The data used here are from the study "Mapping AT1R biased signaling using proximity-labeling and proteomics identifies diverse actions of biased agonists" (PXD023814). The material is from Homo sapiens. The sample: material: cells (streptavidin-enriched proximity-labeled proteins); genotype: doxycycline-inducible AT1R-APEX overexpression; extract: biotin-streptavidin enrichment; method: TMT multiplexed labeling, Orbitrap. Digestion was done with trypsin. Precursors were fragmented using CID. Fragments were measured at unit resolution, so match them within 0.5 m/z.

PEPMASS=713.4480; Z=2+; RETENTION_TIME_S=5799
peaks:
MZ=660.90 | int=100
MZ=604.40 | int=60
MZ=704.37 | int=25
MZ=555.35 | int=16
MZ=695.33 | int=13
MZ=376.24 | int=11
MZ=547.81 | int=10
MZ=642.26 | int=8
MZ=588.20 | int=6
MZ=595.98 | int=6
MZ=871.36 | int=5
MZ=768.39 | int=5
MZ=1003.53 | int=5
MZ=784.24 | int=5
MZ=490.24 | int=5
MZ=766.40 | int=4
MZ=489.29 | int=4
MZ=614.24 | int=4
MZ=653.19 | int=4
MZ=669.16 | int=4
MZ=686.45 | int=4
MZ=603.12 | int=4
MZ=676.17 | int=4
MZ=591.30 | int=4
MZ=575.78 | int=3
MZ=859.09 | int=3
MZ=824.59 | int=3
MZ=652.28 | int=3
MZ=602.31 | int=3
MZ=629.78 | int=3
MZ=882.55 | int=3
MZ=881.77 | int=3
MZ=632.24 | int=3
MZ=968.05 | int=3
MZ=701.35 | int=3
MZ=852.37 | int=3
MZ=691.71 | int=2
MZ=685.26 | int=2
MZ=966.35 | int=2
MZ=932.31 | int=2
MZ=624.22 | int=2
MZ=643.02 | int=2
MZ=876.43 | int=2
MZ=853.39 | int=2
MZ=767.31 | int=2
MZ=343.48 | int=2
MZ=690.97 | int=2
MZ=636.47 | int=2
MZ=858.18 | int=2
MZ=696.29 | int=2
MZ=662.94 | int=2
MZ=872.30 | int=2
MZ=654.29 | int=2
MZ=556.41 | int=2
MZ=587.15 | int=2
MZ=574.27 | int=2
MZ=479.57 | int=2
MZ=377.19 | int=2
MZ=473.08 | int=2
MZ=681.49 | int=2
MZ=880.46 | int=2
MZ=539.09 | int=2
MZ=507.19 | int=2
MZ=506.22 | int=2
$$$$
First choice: (+229.16)-LVISPLNQLLS
Probability: 99%
Neutral mass: 1424.881 Da
Order not fixed by the main ion series: L1-I3, P5-L6, N7-S11
Identified fragments:
precursor-18^2+ 704.37
b3 555.35
b4 642.26
y8 871.36
y7 784.24
y7-18 766.40
a4 614.24
b6 852.37
b4-18 624.22
y8 M+1 872.30
b3 M+1 556.41